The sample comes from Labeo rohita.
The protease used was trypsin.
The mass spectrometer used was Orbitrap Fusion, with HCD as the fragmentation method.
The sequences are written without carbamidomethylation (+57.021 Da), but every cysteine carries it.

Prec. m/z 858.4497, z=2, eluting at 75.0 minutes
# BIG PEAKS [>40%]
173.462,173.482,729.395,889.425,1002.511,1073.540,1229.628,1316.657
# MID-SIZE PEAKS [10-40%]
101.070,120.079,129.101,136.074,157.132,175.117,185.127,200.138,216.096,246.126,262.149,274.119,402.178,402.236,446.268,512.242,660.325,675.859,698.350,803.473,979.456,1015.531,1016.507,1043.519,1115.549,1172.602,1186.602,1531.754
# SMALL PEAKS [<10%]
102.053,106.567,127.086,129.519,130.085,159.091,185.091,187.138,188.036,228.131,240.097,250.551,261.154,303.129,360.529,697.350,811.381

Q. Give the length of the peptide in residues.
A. Length: 16 residues.

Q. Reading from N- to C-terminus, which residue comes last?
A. Arginine, R.

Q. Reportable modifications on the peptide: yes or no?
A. No.

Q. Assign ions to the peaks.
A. imm(Q) 101.070, a(2) 157.132, imm(W) 159.091, y(1) 175.117, b(2) 185.127, int. SQ 216.096, int. GVA 228.131, int. LC-CO 246.126, y(2) 262.149, int. LC 274.119, int. SQS 303.129, y(4) 446.268, b(8)-NH3 697.350, y(6) 729.395, y(7) 889.425, y(8) 1002.511, y(9) 1073.540, y(10) 1172.602, y(11) 1229.628, y(12) 1316.657, y(14) 1531.754

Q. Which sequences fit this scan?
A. {"AISQSGVALCPWAISR": "very strong, 99%"}

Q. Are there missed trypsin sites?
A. Missed cleavages: none.

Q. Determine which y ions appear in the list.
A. y1, y2, y4, y6, y7, y8, y9, y10, y11, y12 and y14.

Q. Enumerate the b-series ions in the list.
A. b2.